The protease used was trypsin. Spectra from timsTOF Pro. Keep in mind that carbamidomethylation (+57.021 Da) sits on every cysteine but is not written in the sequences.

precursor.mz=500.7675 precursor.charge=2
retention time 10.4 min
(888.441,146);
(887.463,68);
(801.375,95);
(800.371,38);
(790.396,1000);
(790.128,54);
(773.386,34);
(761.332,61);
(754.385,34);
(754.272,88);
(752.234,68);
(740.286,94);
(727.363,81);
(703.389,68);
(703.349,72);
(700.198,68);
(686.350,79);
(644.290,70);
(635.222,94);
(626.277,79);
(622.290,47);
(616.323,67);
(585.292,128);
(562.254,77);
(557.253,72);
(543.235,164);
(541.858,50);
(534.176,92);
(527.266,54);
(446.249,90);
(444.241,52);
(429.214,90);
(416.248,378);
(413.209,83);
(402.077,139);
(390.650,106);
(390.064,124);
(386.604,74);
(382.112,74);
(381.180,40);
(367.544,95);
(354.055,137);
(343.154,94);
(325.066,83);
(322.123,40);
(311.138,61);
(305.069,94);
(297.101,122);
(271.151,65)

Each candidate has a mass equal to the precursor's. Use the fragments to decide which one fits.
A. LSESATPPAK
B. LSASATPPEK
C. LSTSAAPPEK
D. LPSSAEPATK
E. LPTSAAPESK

Choose D, LPSSAEPATK. Matched fragment ions of the b and y series: 1 for A, 1 for B, 2 for C, 6 for D and 2 for E.

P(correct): 0.98
Peak annotations: 416.248 y4 | 616.323 y6 | 703.349 y7 | 790.396 y8 | 887.463 y9 | 585.292 b6